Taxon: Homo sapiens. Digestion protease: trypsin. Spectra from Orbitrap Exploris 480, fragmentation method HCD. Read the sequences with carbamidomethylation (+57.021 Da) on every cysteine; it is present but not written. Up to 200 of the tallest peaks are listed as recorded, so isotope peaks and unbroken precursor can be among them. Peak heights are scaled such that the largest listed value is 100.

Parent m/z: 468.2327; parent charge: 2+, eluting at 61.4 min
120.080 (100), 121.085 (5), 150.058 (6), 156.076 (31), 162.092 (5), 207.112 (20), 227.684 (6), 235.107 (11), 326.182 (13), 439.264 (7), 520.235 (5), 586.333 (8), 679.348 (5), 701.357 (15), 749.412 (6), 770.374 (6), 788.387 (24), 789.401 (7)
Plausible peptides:
  FSDFLGLH, 99%
Calculated mass: 934.4549 Da
Error: -4.3 ppm
Intensity explained: 86%
Backbone bonds with an ion: 6 of 7
Source protein: Sorting nexin-2 (SNX2, O60749)
Organism: Homo sapiens
Precursor neutral mass: 934.451 Da
Peptide ends: one end was not made by the enzyme
Assigned peaks: imm(F) 120.080, imm(F) M+1 121.085, y_1 156.076, a_2 207.112, b_2 235.107, y_3 326.182, y_4 439.264, y_5 586.333, y_6 701.357, y_7-H2O 770.374, y_7 788.387